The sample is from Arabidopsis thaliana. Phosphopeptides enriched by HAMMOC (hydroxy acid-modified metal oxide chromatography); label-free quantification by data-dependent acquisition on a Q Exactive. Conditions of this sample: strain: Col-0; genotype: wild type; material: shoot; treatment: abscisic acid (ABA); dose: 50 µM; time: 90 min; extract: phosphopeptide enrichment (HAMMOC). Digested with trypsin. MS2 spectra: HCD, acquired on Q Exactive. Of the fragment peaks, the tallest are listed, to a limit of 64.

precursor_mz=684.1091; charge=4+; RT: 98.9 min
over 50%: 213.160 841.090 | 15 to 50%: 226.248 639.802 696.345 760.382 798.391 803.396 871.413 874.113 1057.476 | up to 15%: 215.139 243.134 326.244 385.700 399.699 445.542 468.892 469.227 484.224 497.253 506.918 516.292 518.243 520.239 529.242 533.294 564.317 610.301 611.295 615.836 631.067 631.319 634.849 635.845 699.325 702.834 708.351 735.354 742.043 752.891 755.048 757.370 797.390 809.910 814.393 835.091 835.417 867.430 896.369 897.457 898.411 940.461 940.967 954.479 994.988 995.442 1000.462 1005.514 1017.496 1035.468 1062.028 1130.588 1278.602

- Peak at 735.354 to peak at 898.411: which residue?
  Peak-to-peak difference 163.057; matches tyrosine (Y), residue mass 163.063.

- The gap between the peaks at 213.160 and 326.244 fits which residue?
  Spacing 113.084 -> leucine or isoleucine (L/I), residue mass 113.084.

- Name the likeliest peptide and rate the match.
  IVLEGVDKFNNLIGSVHYSDGETVK
ID confidence: 0.99

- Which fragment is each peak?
  b2 213.160 | int(LE-CO) 215.139 | int(LE) 243.134 | b3 326.244 | y9 2+ 518.243 | y5 533.294 | y11 2+ 611.295 | y23 4+ 631.067 | y23 4+ M+1 631.319 | y12 2+ 639.802 | y13 2+ 696.345 | y19 3+ 708.351 | y7 735.354 | y14 2+ 752.891 | y21 3+ 760.382 | y22 3+ 803.396 | y15 2+ 809.910 | y23 3+ 841.090 | y24 3+ 874.113 | y8 898.411 | y17 2+ 940.461 | y17 2+ M+1 940.967 | y9 1035.468 | y19 2+ 1062.028 | y12 1278.602